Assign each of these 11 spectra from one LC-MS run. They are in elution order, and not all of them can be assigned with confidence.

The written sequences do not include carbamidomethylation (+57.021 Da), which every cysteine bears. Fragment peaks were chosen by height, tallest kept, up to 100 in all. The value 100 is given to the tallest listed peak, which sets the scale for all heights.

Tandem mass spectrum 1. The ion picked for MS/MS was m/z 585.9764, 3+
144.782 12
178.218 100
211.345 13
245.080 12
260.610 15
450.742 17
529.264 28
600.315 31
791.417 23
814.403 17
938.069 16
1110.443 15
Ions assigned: 600.32 y11++, 814.40 y14++ +K[GG]GE, 791.42 b6, 529.26 b8++ +HE
Peptide matches:
1. KK[GG]GEPHHELPPGSTK: 0.60
2. K[GG]KGEPHHELPPGSTK: 0.25
Neutral mass: 1754.907 Da

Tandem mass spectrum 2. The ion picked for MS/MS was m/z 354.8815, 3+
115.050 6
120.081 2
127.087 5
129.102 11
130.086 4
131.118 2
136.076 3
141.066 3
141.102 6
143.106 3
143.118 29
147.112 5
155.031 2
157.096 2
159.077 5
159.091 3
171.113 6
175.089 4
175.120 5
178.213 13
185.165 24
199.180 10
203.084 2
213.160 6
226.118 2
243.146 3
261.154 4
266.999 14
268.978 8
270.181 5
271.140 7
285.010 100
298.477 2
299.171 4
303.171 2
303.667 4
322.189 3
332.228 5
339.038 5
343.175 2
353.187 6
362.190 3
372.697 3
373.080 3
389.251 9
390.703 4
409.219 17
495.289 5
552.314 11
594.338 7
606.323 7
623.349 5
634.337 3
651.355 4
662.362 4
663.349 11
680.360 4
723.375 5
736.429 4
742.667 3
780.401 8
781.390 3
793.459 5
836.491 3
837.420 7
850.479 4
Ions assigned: 147.11 y1 +K, 389.25 y2 +K[GG], 552.31 y3 +Y, 793.46 y5 +LQ, 850.48 y6 +G, 213.16 b2 +IV, 270.18 b3 +G, 129.10 y1-H2O, 130.09 y1-NH3, 662.36 y4-H2O, 663.35 y4-NH3, 185.17 a2, 136.08 imm Y
Peptide matches:
1. IVGLQYK[GG]K: 0.99
Mods: a diglycine remnant of ubiquitin on K7 | Theoretical neutral mass: 1061.6233 Da | Neutral mass: 1061.623 Da

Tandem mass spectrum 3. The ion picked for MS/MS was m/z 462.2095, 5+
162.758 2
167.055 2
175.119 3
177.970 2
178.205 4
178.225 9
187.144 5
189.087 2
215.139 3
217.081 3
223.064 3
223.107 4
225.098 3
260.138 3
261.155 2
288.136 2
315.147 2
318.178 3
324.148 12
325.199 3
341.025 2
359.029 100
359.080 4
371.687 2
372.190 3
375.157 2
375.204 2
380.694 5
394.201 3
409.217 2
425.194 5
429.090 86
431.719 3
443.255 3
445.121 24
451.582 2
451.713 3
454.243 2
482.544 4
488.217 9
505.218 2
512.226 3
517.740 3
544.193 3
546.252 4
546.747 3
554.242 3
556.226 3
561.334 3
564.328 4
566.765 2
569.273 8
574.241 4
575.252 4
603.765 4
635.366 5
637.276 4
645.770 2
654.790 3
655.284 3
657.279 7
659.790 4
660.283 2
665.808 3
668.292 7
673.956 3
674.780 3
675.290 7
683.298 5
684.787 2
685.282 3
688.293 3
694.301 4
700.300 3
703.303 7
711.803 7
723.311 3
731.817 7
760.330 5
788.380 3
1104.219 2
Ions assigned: 375.20 y2 +K[GG]N, 546.25 y8++, 603.77 y9++ +D, 668.29 y10++ +E, 711.80 y11++ +S, 760.33 y12++ +P, 215.14 b2 +LT, 788.38 b6, 703.30 y11-NH3++, 657.28 b11-H2O++, 187.14 a2
Peptide matches:
1. LTWHSYPSEDDDKKDDK[GG]N: 0.35
2. LTWHSYPSEDDDK[GG]KDDKN: 0.25
3. LTWHSYPSEDDDKK[GG]DDKN: 0.25
Neutral mass: 2306.011 Da

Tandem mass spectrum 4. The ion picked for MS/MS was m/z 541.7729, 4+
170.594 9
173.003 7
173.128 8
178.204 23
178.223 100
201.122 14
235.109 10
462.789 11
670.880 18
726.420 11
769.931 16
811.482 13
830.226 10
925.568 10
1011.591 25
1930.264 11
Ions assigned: 811.48 y6, 462.79 y7++ +L, 1011.59 y8 +S, 670.88 y11++ +TDL
Peptide matches:
1. ADFSGMSQTDLSLSK[GG]VVHK: 0.55
2. another sequence or form: 0.45
Neutral mass: 2163.062 Da

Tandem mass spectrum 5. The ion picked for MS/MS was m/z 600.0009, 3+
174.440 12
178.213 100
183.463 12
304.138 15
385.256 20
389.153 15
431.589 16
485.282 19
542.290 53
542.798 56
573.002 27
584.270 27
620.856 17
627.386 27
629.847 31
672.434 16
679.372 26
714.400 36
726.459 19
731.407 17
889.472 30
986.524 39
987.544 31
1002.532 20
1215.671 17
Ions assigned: 385.26 y3 +PLR, 627.39 y5 +EL, 726.46 y6 +V, 1002.53 y8 +EM[Oxidation], 679.37 y10++ +IK[GG]
Peptide matches:
1. QLAQIK[GG]EM[Oxidation]VELPLR: 0.90
Mods: a diglycine remnant of ubiquitin on K6 and oxidation on M8 | Theoretical neutral mass: 1796.9819 Da | Neutral mass: 1796.981 Da

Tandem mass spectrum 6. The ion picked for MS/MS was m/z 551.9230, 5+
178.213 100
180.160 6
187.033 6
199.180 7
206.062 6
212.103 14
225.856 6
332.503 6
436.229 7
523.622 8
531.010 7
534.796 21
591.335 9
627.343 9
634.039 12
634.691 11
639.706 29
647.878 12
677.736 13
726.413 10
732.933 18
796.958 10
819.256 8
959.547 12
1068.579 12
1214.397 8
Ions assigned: 1068.58 y8, 534.80 y8++, 591.34 y9++ +L, 647.88 y10++ +L, 732.93 y12++ +AV, 796.96 y13++ +Q, 639.71 y16+++ +PNI, 627.34 b7, 726.41 b8 +V
Peptide matches:
1. VTIAQGGVLPNIQAVLLPKK[GG]TESHK: 0.40
2. VTIAQGGVLPNIQAVLLPK[GG]KTESHK: 0.40
3. VTIAQGGVLPNIQAVLLPKKTESHK[GG]: 0.05
Neutral mass: 2754.579 Da

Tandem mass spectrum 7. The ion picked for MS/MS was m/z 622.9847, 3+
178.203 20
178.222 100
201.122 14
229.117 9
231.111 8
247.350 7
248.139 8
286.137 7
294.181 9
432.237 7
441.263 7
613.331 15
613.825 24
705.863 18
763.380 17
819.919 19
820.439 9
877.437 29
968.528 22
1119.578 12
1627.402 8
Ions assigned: 294.18 y2 +FK, 1119.58 y8, 705.86 y10++ +YQ, 763.38 y11++ +D, 819.92 y12++ +I, 877.44 y13++ +D, 229.12 b2 +ID, 201.12 a2
Peptide matches:
1. IDIDYQK[GG]LHDAFFK: 0.85
2. another sequence or form: 0.15
Mods: a diglycine remnant of ubiquitin on K7 | Theoretical neutral mass: 1865.9312 Da | Neutral mass: 1865.932 Da

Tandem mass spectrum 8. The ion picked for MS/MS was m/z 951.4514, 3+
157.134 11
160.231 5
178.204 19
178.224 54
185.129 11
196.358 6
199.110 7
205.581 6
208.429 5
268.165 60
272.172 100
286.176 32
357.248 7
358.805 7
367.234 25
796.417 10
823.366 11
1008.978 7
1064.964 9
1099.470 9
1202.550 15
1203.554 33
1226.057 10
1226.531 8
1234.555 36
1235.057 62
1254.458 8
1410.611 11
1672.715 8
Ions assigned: 272.17 y2 +PR, 1064.96 y17++, 1234.56 y20++ +PEL, 185.13 b2 +AL, 286.18 b3 +T, 1202.55 y20-CH4SO++, 268.17 b3-H2O, 367.23 b4-H2O, 157.13 a2, 1235.06 y20++ iso1
Peptide matches:
1. ALTVPELTQQVFDAK[GG]NM[Oxidation]M[Oxidation]AACDPR: 0.90
Mods: a diglycine remnant of ubiquitin on K15, oxidation on M17 and oxidation on M18 | Theoretical neutral mass: 2851.3303 Da | Neutral mass: 2851.332 Da

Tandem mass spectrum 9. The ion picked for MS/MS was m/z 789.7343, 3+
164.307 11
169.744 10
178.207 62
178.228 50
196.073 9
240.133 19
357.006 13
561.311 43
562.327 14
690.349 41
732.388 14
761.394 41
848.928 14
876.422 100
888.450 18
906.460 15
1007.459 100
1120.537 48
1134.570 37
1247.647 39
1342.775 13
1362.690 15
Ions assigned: 561.31 y4, 690.35 y5 +E, 761.39 y6 +A, 876.42 y7 +D, 1007.46 y8 +M, 1120.54 y9 +L, 1362.69 y11 +EL, 906.46 b8, 1134.57 b10 +VE, 1247.65 b11 +L, 240.13 b2-H2O, 888.45 b8-H2O
Peptide matches:
1. EKVGEVTYVELLMDAEGK[GG]SR: 0.90
Mods: a diglycine remnant of ubiquitin on K18 | Theoretical neutral mass: 2366.1788 Da | Neutral mass: 2366.181 Da

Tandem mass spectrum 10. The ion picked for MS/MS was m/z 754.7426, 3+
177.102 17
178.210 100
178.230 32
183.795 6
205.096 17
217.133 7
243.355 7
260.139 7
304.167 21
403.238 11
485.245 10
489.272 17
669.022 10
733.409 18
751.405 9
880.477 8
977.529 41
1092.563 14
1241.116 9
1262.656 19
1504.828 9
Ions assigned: 733.41 y7, 880.48 y8 +F, 977.53 y9 +P, 489.27 y9++, 1092.56 y10 +D, 1262.66 y12 +GI, 1504.83 y13 +K[GG], 205.10 b2 +GF, 304.17 b3 +V, 403.24 b4 +V, 177.10 a2, 485.25 NQK[GG] internal
Peptide matches:
1. GFVVINQK[GG]GIDPFSLDSLAK: 0.90
Mods: a diglycine remnant of ubiquitin on K8 | Theoretical neutral mass: 2261.2056 Da | Neutral mass: 2261.206 Da

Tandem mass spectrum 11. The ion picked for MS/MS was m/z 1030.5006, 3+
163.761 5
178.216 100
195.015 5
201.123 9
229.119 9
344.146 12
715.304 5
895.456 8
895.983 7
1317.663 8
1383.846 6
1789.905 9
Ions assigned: 1317.66 y10, 1789.91 y14, 895.46 y14++, 229.12 b2 +DI, 344.15 b3 +D, 201.12 a2
Peptide matches:
1. DIDIEDLEELDPDFIMAK[GG]QVEQLEK: 0.55
2. another sequence or form: 0.45
Neutral mass: 3088.480 Da

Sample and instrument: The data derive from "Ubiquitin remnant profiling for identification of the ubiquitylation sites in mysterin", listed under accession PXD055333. Sample species: Homo sapiens. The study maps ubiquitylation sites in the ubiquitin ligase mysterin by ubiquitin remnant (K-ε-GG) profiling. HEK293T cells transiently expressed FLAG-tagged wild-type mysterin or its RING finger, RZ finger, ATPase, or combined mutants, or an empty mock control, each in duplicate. Recorded for this sample: strain: HEK293T; material: cells; extract: K-ε-GG ubiquitin remnant peptide enrichment. Protease: trypsin. Spectra were recorded on Orbitrap Fusion Lumos using HCD fragmentation.